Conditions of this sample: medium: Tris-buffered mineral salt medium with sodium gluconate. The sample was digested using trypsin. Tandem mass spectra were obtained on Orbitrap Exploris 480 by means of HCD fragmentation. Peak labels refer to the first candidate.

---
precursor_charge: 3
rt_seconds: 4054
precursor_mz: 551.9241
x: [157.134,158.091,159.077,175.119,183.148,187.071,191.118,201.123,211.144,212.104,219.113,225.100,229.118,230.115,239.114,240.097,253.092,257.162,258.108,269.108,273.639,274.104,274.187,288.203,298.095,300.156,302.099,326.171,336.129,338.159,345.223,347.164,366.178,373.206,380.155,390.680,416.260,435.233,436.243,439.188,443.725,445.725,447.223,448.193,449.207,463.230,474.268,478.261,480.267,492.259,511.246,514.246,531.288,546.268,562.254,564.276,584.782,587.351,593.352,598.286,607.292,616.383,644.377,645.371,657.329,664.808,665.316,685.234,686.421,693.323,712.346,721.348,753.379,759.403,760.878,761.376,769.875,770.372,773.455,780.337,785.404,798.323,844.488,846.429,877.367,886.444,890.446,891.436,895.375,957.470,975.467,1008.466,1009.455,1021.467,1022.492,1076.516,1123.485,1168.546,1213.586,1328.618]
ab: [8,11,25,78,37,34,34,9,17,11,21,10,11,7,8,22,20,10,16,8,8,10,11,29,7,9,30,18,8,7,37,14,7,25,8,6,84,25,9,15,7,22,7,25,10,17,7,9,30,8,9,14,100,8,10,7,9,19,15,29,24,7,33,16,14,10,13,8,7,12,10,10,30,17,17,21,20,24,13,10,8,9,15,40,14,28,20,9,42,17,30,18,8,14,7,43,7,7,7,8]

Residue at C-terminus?
Arginine [R].

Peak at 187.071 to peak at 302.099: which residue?
The step is 115.028; aspartate (D) has residue mass 115.027 and matches it.

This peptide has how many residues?
Its length is 14 residues.

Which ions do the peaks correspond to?
175.119	y1
480.267	y4
593.352	y5
753.379	y6
890.446	y7
445.725	y7(2+)
1021.467	y8
511.246	y8(2+)
1168.546	y9
584.782	y9(2+)
187.071	b2
302.099	b3
158.091	y1-17
159.077	a2
274.104	a3

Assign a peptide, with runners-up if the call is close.
1. ADDALFMHC[Carbamidomethyl]LPAHR - 0.99

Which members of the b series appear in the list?
b2 and b3.

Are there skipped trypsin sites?
Zero missed sites.